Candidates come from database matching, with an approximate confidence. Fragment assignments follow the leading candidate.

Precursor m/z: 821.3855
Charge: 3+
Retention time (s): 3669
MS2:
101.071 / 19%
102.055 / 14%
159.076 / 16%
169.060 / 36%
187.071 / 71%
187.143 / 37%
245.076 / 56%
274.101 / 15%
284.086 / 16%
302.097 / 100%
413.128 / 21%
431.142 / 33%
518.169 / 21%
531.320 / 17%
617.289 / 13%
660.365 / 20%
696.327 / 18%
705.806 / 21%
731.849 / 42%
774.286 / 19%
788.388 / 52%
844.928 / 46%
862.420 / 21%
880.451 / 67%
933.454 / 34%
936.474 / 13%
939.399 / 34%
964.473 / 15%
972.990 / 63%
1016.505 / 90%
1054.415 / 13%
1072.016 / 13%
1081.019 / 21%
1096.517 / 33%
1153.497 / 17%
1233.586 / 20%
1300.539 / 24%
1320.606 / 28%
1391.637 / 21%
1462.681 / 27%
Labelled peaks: 531.320 -> y4, 660.365 -> y5, 862.420 -> y7, 933.454 -> y8, 1096.517 -> y9, 1233.586 -> y10, 617.289 -> y10++, 1320.606 -> y11, 1391.637 -> y12, 696.327 -> y12++, 1462.681 -> y13, 731.849 -> y13++, 788.388 -> y14++, 844.928 -> y15++, 880.451 -> y16++, 972.990 -> y18++, 1016.505 -> y19++, 1081.019 -> y20++, 187.071 -> b2, 302.097 -> b3, 431.142 -> b4, 518.169 -> b5, 774.286 -> b8, 964.473 -> y18-NH3++, 1072.016 -> y20-H2O++, 169.060 -> b2-H2O, 284.086 -> b3-H2O, 413.128 -> b4-H2O, 159.076 -> a2, 274.101 -> a3, 245.076 -> internal DE, 101.071 -> immonium Q, 102.055 -> immonium E
Leading candidate: [Formyl]-SADESGQALLAASHYASDEVREK (likely, 70%); S[Formyl]ADESGQALLAASHYASDEVREK (long shot, 15%)
These differ only in where the modification sits.
From protein: Spectrin alpha chain, non-erythrocytic 1 (Sptan1, P16546)
Species: Mus musculus

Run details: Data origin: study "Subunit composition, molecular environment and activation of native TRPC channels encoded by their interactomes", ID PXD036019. Species in the dataset: Mus musculus and Rattus norvegicus. Recorded for this sample: material: brain plasma membrane-enriched fraction; genotype: TRPC1 knockout; treatment: affinity purification with anti-TRPC1 antibodies (1A+1B); extract: solubilised in ComplexioLyte CL-91. The protein sample was treated with trypsin for digestion.